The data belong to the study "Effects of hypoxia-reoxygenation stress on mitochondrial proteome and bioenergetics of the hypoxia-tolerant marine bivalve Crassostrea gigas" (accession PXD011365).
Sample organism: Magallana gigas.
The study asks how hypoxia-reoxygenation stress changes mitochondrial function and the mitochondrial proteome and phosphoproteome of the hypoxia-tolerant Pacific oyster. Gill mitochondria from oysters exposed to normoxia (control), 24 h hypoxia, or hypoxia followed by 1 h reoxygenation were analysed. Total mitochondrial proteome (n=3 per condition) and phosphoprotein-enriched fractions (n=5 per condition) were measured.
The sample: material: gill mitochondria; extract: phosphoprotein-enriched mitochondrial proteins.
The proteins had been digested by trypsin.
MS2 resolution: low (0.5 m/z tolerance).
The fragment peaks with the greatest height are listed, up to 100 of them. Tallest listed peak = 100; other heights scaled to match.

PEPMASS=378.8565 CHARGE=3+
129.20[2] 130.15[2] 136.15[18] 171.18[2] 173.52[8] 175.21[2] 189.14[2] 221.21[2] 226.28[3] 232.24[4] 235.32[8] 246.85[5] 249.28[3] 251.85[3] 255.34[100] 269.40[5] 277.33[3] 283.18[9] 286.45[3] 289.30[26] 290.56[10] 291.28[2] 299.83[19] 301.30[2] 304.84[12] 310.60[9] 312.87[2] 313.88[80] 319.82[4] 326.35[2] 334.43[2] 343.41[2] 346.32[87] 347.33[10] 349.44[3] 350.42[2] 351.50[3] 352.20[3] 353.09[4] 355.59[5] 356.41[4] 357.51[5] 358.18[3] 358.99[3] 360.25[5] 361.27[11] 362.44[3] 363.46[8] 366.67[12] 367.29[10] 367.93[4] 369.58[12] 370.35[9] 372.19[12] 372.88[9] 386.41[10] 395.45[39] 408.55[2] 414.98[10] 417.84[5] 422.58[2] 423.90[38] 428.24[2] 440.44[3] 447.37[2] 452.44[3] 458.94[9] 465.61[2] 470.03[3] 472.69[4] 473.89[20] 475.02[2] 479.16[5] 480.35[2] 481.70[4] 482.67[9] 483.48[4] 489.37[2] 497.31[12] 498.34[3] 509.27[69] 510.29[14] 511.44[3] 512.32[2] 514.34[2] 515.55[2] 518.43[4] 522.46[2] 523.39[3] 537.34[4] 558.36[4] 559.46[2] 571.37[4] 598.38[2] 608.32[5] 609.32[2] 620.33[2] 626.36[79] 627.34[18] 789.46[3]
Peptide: DGKPVEYGGGR, probability 0.99
Elemental formula: C48H75N15O17; Calculated mass: 1133.5465 Da; Mass error: +1.0 ppm; Share of listed intensity explained: 63%; Bond coverage: 6 of 10; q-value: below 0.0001; Observed mass: 1133.548 Da; Residues the ladder does not order: D1-P4, G10-R11
Peak annotations:
- 136.15: imm. Y
- 232.24: y2
- 255.34: y5^2
- 283.18: b3-18
- 289.30: y3
- 304.84: b6-18^2
- 313.88: b6^2
- 346.32: y4
- 369.58: y7^2
- 372.88: p-18^3
- 386.41: b7-18^2
- 395.45: b7^2
- 414.98: b8-18^2
- 423.90: b8^2
- 497.31: b5
- 498.34: b5 isotope
- 509.27: y5
- 626.36: b6
- 627.34: b6 isotope
- 789.46: b7